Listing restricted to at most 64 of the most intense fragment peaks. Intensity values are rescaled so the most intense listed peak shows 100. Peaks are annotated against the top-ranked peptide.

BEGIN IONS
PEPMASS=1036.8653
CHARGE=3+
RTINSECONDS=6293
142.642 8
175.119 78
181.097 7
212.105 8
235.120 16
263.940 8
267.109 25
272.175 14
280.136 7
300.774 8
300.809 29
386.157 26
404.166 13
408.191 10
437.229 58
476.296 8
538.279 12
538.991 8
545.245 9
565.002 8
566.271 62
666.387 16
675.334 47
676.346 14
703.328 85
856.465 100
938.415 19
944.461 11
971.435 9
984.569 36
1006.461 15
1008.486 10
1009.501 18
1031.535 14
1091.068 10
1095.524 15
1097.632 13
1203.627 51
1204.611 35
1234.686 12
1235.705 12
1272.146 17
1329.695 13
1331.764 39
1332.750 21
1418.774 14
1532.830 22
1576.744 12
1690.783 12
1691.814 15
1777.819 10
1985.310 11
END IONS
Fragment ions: y7+ (856.47) | b5+ (703.33) | y1+ (175.12) | b4+ (566.27) | b3+ (437.23) | y21++ (1203.63) | a5+ (675.33) | y11+ (1331.76) | y8+ (984.57) | internal HEH-H2O (386.16) | internal HE (267.11) | y13+ (1532.83) | y22++ (1272.15) | internal HP (235.12) | y11++ (666.39) | b17++ (1006.46) | a2+ (272.18) | y12+ (1418.77) | y9+ (1097.63) | internal HEH (404.17) | y10+ (1234.69) | b13+ (1576.74) | b14+ (1690.78) | b15+ (1777.82) | internal PHLK (476.30)
Proposed sequence: WIHEHPESAYNLVNSPHLKPAWVLDR [0.90]
Molecular formula: C144H210N40O38
Calculated mass: 3107.5730 Da
Intensity explained: 70%
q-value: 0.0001
Measured neutral mass: 3107.574 Da
Residues whose order the peaks leave open: W1-H3, P6-V13, P20-D25

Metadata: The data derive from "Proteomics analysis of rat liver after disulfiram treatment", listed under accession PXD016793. The sample material stems from Rattus norvegicus. Recorded for this sample: strain: Sprague-Dawley; material: liver; treatment: disulfiram; dose: 100 mg/kg body weight; medium: standard diet; time: 12 weeks. The proteins had been digested by trypsin. The instrument was Q Exactive, and the fragmentation method was HCD.